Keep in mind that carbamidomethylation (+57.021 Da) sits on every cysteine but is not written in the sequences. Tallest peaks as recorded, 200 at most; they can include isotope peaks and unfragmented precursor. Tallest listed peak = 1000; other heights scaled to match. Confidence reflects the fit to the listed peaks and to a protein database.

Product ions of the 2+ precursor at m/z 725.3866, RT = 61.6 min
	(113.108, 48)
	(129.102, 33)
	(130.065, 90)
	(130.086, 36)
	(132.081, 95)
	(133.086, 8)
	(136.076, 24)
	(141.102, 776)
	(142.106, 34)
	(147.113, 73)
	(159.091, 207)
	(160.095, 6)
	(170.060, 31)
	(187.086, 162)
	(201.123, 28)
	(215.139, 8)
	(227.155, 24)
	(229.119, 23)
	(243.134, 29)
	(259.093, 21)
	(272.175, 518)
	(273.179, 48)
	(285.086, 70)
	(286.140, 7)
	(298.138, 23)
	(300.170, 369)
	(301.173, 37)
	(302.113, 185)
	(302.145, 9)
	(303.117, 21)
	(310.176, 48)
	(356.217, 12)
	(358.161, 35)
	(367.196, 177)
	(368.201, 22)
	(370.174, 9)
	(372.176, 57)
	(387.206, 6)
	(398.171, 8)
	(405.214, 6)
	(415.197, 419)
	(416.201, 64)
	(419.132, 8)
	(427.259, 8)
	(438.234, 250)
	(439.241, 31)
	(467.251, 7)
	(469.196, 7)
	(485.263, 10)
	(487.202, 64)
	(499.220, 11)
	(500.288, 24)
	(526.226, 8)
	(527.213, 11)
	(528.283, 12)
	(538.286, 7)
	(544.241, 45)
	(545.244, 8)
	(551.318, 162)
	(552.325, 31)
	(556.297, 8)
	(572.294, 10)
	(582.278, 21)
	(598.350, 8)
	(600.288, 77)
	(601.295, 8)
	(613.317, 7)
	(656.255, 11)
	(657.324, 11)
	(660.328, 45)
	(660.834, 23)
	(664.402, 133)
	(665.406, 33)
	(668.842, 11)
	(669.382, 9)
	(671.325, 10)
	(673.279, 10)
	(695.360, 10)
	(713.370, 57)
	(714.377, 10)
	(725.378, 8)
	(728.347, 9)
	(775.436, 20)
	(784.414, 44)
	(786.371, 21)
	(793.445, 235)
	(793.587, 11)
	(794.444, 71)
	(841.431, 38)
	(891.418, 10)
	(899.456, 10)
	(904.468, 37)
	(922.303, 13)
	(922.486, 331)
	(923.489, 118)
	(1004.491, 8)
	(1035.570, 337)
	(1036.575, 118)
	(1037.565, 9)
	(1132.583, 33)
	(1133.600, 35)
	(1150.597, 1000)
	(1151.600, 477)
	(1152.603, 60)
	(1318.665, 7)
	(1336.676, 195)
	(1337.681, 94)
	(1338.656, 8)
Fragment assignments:
1150.60 y10+
272.18 a2+
1151.60 y10+ iso1
415.20 b3+
300.17 b2+
1035.57 y9+
922.49 y8+
438.23 y4+
793.45 y7+
159.09 W immonium
1336.68 y11+
302.11 internal-WD
367.20 y3+
551.32 y5+
664.40 y6+
923.49 y8+ iso1
1036.58 y9+ iso1
1337.68 y11+ iso1
147.11 y1+
794.44 y7+ iso1
487.20 internal-DLEE
416.20 b3+ iso1
1152.60 y10+ iso2
372.18 internal-LEE
273.18 a2+ iso1
310.18 y2+
660.33 y11-NH3++
544.24 internal-WDLE
904.47 y8-H2O+
301.17 b2+ iso1
130.09 y1-NH3+
358.16 internal-DLE
129.10 y1-H2O+
1132.58 y10-H2O+
665.41 y6+ iso1
439.24 y4+ iso1
552.33 y5+ iso1
243.13 internal-LE
201.12 internal-DL-CO
136.08 Y immonium
500.29 a4+
229.12 internal-DL
660.83 y11-NH3++ iso1
368.20 y3+ iso1
303.12 internal-WD iso1
259.09 internal-EE
786.37 b6+
775.44 y7-H2O+
528.28 b4+
356.22 internal-ELL
668.84 y11++
657.32 b5+
485.26 internal-LEEL
899.46 b7+
215.14 internal-LE-CO
545.24 internal-WDLE iso1
1318.67 y11-H2O+
405.21 internal-LAGY
387.21 a3+
160.10 W immonium iso1
Sequence: IWDLEELLAGYK, almost certain, 99%
Modified residues: none
Error: +2.4 ppm
Matched intensity: 77%
Cleavages seen: 11 of 11
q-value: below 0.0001
Precursor neutral mass: 1448.759 Da
Stretches of unproven order: none

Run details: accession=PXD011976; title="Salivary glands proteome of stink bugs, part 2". The sample originates from Nezara viridula. Recorded for this sample: material: salivary glands; sex and stage: mature female; extract: soluble protein extract, trypsin digest. The protease used was trypsin. The experiment used Q Exactive Plus as its mass spectrometer.